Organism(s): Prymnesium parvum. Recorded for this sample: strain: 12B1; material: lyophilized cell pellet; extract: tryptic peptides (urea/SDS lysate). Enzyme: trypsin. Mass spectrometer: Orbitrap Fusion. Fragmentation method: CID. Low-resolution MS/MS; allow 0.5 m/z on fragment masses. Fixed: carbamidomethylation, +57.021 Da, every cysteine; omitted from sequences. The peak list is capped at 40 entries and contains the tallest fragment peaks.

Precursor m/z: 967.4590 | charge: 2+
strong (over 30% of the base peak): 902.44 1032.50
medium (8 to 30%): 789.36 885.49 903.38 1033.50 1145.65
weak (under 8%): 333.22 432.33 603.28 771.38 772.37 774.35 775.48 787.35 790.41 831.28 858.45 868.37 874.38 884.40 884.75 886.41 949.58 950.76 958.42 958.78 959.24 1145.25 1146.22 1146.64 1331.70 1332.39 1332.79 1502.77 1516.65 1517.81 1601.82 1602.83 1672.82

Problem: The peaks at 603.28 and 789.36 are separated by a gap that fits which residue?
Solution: With a residue mass of 186.08, tryptophan (W) matches the gap of 186.08.

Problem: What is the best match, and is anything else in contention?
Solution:
- AFAQGQWLPCDEVVASR: firm

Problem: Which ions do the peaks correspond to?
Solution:
333.22	y3
432.33	y4
603.28	b6
771.38	b7-H2O
772.37	b7-NH3
789.36	b7
790.41	b7 M+1
858.45	y15 2+
884.40	b8-H2O
885.49	b8-NH3
886.41	b8-NH3 M+1
902.44	b8
903.38	b8 M+1
958.42	p-H2O 2+
1032.50	y9
1033.50	y9 M+1
1145.65	y10
1331.70	y11
1502.77	b13
1516.65	y13
1517.81	y13 M+1
1601.82	b14
1602.83	b14 M+1
1672.82	b15

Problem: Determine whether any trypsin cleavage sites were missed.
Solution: The peptide contains none.

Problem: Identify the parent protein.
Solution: Nudix hydrolase domain-containing protein (AB1Y20_009496, A0AB34K4M1), residues 322 to 338.

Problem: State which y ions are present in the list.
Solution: y3, y4, y9, y10, y11, y13 and y15.

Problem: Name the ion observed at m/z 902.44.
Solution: The ion b8 accounts for m/z 902.44: the first 8 residues (AFAQGQWL), charge 1+.